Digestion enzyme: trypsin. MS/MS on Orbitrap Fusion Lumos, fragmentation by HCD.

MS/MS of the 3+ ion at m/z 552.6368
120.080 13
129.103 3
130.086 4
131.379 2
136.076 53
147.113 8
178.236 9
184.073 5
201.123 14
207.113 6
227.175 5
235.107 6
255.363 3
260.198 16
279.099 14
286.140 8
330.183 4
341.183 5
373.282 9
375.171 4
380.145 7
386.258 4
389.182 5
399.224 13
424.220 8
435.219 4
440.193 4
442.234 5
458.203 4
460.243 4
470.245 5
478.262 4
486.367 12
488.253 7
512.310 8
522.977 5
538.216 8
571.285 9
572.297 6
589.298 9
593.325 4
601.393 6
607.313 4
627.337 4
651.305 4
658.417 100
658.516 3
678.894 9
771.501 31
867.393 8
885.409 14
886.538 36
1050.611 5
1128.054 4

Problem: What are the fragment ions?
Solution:
658.42  y(6)
136.08  immonium Y
886.54  y(8)
771.50  y(7)
260.20  y(2)
201.12  int SI
885.41  b(8)
279.10  int YD
120.08  immonium F
399.22  int LGDI
486.37  y(4)
589.30  b(6)-H2O
373.28  y(3)
286.14  int DLG
867.39  b(8)-H2O
147.11  y(1)
380.15  int TYD
488.25  b(5)-H2O
207.11  a(2)
235.11  b(2)
601.39  y(5)
227.18  int IL
130.09  y(1)-NH3
386.26  y(7)++
607.31  b(6)
330.18  b(3)-H2O
435.22  b(4)
129.10  y(1)-H2O

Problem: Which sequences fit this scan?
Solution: FSISATYDLGDILLK
Certainty: confident, 99%

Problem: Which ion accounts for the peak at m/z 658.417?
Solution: The ion at m/z 658.417 is y(6), corresponding to the last 6 residues (GDILLK), charge 1+.

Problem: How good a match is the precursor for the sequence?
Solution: Calculation gives m/z 552.6345, hence an error of +4.1 ppm.

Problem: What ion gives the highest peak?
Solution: That peak, m/z 658.417, is y(6): the last 6 residues (GDILLK), charge 1+.